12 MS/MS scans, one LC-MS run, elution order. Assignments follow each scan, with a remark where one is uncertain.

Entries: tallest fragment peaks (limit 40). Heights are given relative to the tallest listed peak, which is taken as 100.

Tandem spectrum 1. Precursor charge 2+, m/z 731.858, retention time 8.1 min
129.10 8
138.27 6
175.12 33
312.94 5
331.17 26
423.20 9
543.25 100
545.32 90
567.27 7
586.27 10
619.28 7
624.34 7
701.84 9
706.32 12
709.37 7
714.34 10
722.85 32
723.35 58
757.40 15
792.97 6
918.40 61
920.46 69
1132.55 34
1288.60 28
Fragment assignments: y1 +R = 175.12, y5 = 545.32, y7 +PD = 757.40, y8 +Y = 920.46, y10 +PD = 1132.55, b3 +SSR = 331.17, b5 +PD = 543.25, b6 +Y = 706.32, b8 +PD = 918.40, b12 = 1288.60, precursor-18^2 = 722.85, precursor-17^2 = 723.35
Top candidate: SSRPDYPDGGQKR
Match probability: 90%
Lower-ranked matches: none found
Residues the ladder does not order: S1-R3, P4-D5, P7-D8, G9-K12

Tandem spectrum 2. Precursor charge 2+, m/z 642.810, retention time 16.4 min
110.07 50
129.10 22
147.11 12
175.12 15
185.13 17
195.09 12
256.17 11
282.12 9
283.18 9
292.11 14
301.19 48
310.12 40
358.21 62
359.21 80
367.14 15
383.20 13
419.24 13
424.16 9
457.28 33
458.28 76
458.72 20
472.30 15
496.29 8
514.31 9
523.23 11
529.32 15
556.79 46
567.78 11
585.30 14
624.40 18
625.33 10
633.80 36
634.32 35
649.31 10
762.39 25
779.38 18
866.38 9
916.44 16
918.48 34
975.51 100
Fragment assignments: y1 +R = 175.12, y3 +PF = 419.24, y5 +TN = 634.32, y6 +Q = 762.39, y8 +GV = 918.48, y9 +G = 975.51, y10^2 +H = 556.79, y11^2 +G = 585.30, b3 +DGH = 310.12, b4 +G = 367.14, b5 +G = 424.16, b6 +V = 523.23, b9 +QTN = 866.38, b3-18 = 292.11, a3 = 282.12, precursor-18^2 = 633.80, internal GH = 195.09, imm. H = 110.07
Top candidate: DGHGGVQTNPFR
Match probability: 99%
Lower-ranked matches: none found
Residues the ladder does not order: T8-N9, P10-F11

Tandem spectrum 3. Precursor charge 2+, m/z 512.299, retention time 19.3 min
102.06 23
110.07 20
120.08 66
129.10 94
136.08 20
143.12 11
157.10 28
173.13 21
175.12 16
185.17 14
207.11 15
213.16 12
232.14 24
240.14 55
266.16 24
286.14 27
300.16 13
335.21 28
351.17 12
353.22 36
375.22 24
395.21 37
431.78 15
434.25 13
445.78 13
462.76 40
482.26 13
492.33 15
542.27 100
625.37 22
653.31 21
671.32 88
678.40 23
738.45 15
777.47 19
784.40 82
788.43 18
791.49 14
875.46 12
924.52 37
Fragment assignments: y3 +KID = 375.22, y5 +LH = 625.37, y6 +L = 738.45, y7^2 +E = 434.25, y8 +G = 924.52, y8^2 = 462.76, b2 +VG = 157.10, b3 +E = 286.14, b7 = 777.47, b8^2 +I = 445.78, a2 = 129.10, internal GEL = 300.16, internal LLHK = 492.33, imm. E = 102.06, imm. H = 110.07
Top candidate: VGELLHKID
Match probability: 99%
Lower-ranked matches: none found
Residues the ladder does not order: L5-H6

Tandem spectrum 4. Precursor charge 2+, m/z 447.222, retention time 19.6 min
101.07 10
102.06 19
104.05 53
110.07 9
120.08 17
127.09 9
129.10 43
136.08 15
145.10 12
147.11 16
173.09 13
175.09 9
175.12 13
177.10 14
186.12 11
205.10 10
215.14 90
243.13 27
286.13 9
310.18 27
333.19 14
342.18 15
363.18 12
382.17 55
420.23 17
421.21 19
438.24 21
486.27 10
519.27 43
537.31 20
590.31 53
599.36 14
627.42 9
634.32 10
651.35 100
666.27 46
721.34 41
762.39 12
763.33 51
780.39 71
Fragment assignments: y1 +R = 175.12, y3 +AS = 333.19, y4 +W = 519.27, y5 +A = 590.31, y6 +M = 721.34, b2 +AT = 173.09, b3-18 = 286.13, a2 = 145.10, imm. M = 104.05
Top candidate: ATMAWASR
Match probability: 99%
Lower-ranked matches: none found
Residues the ladder does not order: A1-T2, A6-S7

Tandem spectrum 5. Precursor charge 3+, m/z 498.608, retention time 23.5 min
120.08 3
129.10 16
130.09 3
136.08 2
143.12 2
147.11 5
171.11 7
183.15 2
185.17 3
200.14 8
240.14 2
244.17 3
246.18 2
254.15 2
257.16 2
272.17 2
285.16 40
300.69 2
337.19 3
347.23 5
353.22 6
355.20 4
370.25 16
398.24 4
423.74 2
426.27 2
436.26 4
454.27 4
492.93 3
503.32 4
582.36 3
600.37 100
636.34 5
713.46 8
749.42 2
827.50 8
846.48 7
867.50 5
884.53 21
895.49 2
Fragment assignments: y1 +K = 147.11, y2 +V = 246.18, y5 +FDQ = 636.34, y6 +I = 749.42, y7 +P = 846.48, y7^2 = 423.74, y1-18 = 129.10, y1-17 = 130.09, b2-18 = 240.14, precursor-17^3 = 492.93, imm. F = 120.08
Top candidate: KEDFKPIFDQVK
Match probability: 90%
Lower-ranked matches: none found
Residues the ladder does not order: K1-K5, F8-Q10
Probable co-eluting peptide: LGNIPGVTVK (2+), giving b2 = 171.11, b3 = 285.16, y3 = 347.23, b4 = 398.24, y5 = 503.32, y6 = 600.37, y7 = 713.46, y8 = 827.50, y9 = 884.53

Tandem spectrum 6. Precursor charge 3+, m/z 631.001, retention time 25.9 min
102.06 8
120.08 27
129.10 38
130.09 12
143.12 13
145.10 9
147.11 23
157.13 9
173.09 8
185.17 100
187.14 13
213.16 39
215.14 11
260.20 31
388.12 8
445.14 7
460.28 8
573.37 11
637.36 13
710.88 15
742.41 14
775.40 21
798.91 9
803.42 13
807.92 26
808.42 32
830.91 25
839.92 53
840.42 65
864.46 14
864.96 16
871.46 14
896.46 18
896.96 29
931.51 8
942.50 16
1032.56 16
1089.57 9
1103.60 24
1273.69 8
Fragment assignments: y1 +K = 147.11, y2 +L = 260.20, y4 +AE = 460.28, y5 +I = 573.37, y7 +DD = 803.42, y8 +K = 931.51, y9 +T = 1032.56, y10 +A = 1103.60, y12 +GL = 1273.69, y12^2 = 637.36, y13^2 +M(+15.99) = 710.88, y14^2 +E = 775.40, y15^2 +E = 839.92, y16^2 +L = 896.46, b2 +VL = 213.16, y1-18 = 129.10, y1-17 = 130.09, y15-64^2 = 807.92, y15-18^2 = 830.91, y16-64^2 = 864.46, a2 = 185.17, internal AT-28 = 145.10, internal AT = 173.09, imm. E = 102.06, y15-64^2+i = 808.42, y15^2+i = 840.42, y16-64^2+i = 864.96, y16^2+i = 896.96
Top candidate: VLEEM(+15.99)GLATKDDIAELK
Match probability: 99%
Lower-ranked matches: none found
Residues the ladder does not order: G6-L7, A14-E15

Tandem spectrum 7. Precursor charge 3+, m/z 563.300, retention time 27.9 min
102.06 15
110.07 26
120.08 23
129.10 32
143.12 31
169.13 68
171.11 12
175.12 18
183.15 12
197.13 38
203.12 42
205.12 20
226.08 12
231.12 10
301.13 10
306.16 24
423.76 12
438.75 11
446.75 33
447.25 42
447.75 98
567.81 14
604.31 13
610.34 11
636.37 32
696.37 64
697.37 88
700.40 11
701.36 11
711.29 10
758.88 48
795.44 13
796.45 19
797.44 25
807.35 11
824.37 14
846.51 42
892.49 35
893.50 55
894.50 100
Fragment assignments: y5 = 636.37, y7 +PI = 846.51, y7^2 = 423.76, y1-18 = 129.10, b2-18 = 226.08, b6-18 = 711.29, b7-18 = 824.37, a1 = 102.06, imm. H = 110.07, imm. F = 120.08
Top candidate: ENNAYHLPIFDKVK
Match probability: 60%
Lower-ranked matches: none found

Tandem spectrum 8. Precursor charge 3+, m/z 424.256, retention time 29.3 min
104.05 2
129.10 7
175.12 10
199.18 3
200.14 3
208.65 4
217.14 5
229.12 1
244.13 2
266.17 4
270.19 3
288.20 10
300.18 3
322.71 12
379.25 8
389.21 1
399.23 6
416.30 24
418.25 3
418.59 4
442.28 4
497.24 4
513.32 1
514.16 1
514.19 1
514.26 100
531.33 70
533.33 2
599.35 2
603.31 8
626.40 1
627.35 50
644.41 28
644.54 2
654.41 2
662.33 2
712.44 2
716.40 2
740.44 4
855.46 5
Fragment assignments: y1 +R = 175.12, y2 +I = 288.20, y3 +K = 416.30, y3^2 = 208.65, y4 +D = 531.33, y4^2 = 266.17, y5 +L = 644.41, y5^2 = 322.71, y6^2 +I = 379.25, b2 +RL = 270.19, b3 +E = 399.23, b4 +D = 514.26, b5 +I = 627.35, b6 +L = 740.44, b7 +D = 855.46, y3-17^2 = 200.14, y4-18 = 513.32, y5-18 = 626.40, b4-17 = 497.24, a5 = 599.35, a6 = 712.44, precursor-18^3 = 418.25, internal DI = 229.12, internal DK = 244.13, precursor-18^3+i = 418.59
Top candidate: RLEDILDKIR
Match probability: 99%
Lower-ranked matches: none found
Residues the ladder does not order: R1-L2

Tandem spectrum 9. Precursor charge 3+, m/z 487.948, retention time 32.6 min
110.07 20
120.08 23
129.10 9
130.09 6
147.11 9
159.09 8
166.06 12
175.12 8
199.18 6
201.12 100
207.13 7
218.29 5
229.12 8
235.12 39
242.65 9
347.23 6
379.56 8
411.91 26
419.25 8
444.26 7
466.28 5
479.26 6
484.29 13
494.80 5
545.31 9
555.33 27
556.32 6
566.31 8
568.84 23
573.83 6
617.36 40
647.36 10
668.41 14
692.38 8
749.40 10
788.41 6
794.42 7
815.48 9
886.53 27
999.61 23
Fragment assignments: y1 +K = 147.11, y3 +SL = 347.23, y4 +H = 484.29, y4^2 = 242.65, y5 +A = 555.33, y6 +L = 668.41, y7 +F = 815.48, y8 +A = 886.53, y9 +L = 999.61, y10^2 +H = 568.84, y10^3 = 379.56, y11^2 +P = 617.36, y11^3 = 411.91, b2 +DL = 229.12, b6 = 647.36, b7 +F = 794.42, y1-18 = 129.10, y1-17 = 130.09, y4-18 = 466.28, a2 = 201.12, internal PH-28 = 207.13, internal PH = 235.12, internal PHLA = 419.25, internal PHLAF = 566.31, imm. H = 110.07, imm. F = 120.08
Top candidate: DLPHLAFLAHSLK
Match probability: 99%
Lower-ranked matches: none found
Residues the ladder does not order: D1-L2, S11-L12

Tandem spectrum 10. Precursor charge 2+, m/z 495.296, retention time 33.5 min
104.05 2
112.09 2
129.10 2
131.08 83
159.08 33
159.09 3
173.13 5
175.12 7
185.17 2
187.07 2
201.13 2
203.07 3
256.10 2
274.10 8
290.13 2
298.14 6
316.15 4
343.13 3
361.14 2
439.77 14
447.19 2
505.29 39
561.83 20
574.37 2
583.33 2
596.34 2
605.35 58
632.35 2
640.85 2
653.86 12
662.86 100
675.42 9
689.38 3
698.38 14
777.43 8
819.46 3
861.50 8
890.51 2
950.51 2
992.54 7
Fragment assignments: y1 +R = 175.12, y7 = 777.43, y8 +L = 890.51, a2 = 185.17, imm. R-17 = 112.09
Top candidate: VLGVEGIFR
Match probability: 90%
Lower-ranked matches: none found
Residues the ladder does not order: G3-F8

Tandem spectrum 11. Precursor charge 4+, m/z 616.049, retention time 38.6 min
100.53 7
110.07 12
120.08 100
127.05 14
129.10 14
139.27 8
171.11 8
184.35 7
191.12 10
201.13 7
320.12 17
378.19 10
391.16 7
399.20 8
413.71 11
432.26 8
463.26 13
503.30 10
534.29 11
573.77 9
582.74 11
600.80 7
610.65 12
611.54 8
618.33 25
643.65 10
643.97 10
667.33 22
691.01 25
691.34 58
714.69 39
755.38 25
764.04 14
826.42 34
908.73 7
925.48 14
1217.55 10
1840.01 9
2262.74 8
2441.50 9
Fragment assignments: y4 = 432.26, y5 +A = 503.30, y6 +D = 618.33, y7 +H = 755.38, y7^2 = 378.19, y8 +A = 826.42, y8^2 = 413.71, y9 +V = 925.48, y9^2 = 463.26, y11^2 +AA = 534.29, y19^3 = 643.65, y20^3 +A = 667.33, y21^3 +A = 691.01, y22^3 +A = 714.69, b3 +GDF = 320.12, b4 +A = 391.16, precursor-18^4 = 611.54, internal AV = 171.11, imm. H = 110.07, imm. F = 120.08, y21^3+i = 691.34
Top candidate: GDFAAADREAASTMAAVAHDAGLSR
Match probability: 90%
Lower-ranked matches: none found
Residues the ladder does not order: G1-F3, D7-M14, G22-R25

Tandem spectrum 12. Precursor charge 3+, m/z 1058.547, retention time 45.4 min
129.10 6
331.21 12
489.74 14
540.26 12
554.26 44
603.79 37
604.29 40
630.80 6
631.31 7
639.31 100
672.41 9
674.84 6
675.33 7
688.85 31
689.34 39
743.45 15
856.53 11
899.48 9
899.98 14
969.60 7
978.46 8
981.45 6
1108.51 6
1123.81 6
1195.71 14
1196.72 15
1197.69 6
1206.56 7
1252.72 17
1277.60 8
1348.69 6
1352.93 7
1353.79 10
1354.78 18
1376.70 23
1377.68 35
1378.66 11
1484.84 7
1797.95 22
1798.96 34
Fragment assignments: y3 +VGR = 331.21, y6 +LLD = 672.41, y7 +A = 743.45, y8 +L = 856.53, y9 +L = 969.60, y11 +PE = 1195.71, y12 +G = 1252.72, y13 +T = 1353.79, y14 +M = 1484.84, y17 +PDT = 1797.95, y17^2 = 899.48, b8 = 978.46, b8^2 = 489.74, b9^2 +E = 554.26, b10 +V = 1206.56, b10^2 = 603.79, b11 +A = 1277.60, b11^2 = 639.31, b12 +V = 1376.70, b12^2 = 688.85, b11-17^2 = 630.80, b18-17^2 = 981.45, a12 = 1348.69, b10^2+i = 604.29, b12^2+i = 689.34, y17^2+i = 899.98, y11+i = 1196.72, y17+i = 1798.96
Top candidate: ERGWNTPHEVAVPDTMTGPELLALLDVGR
Match probability: 99%
Lower-ranked matches: none found
Residues the ladder does not order: E1-H8, P13-T15, P19-E20, L24-D26, V27-R29

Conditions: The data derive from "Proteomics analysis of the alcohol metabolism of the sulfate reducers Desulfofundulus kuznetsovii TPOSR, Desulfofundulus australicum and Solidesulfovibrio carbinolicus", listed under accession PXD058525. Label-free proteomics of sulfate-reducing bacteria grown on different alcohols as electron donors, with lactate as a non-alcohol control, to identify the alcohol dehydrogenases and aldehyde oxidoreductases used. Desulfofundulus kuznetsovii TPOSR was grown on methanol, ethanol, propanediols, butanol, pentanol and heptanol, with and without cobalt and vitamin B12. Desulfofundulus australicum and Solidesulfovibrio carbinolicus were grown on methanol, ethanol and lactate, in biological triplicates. Recorded for this sample: material: cells; genotype: wild type; treatment: electron donor: methanol; dose: 20 mM; medium: sulfate basal medium with cobalt and vitamin B12; time: mid-exponential phase. The peptides result from digestion with trypsin. Acquisition: HCD on Orbitrap Exploris 480.